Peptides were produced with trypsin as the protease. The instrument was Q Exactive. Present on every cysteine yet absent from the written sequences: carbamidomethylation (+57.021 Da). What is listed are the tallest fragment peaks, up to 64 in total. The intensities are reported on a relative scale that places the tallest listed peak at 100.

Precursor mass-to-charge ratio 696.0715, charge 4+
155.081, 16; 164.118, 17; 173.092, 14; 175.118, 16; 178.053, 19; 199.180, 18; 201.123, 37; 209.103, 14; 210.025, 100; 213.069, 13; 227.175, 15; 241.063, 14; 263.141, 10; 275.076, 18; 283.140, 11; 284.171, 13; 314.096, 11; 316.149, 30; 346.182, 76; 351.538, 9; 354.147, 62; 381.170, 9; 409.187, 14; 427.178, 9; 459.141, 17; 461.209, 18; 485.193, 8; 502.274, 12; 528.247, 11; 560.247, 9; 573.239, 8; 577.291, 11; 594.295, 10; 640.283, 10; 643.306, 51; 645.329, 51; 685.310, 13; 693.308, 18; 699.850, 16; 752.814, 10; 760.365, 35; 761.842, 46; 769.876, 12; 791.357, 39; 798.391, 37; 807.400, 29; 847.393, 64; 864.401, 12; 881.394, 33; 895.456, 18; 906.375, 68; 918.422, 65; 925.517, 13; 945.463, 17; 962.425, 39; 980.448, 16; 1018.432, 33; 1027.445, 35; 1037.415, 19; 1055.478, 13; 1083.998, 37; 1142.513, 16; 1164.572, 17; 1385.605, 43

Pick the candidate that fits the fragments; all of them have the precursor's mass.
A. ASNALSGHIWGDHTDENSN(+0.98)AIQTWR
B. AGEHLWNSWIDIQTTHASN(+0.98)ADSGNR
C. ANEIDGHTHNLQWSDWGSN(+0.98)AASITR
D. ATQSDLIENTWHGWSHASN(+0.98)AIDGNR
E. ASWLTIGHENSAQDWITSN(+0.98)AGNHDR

Option D. Matched b and y ions by option: 1 for A, 3 for B, 1 for C, 15 for D and 1 for E.

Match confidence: almost certain
Marked peaks: 155.08 b2-H2O, 173.09 b2, 175.12 y1, 283.14 b3-H2O, 316.15 internal-SDL, 346.18 y3, 461.21 y4, 485.19 b5-H2O, 528.25 y10^2, 645.33 y6, 693.31 y13^2, 760.37 y7, 761.84 y14^2, 847.39 y8, 918.42 y9, 962.43 y17^2, 1018.43 y18-NH3^2, 1055.48 y10, 1142.51 y11, 1385.61 y13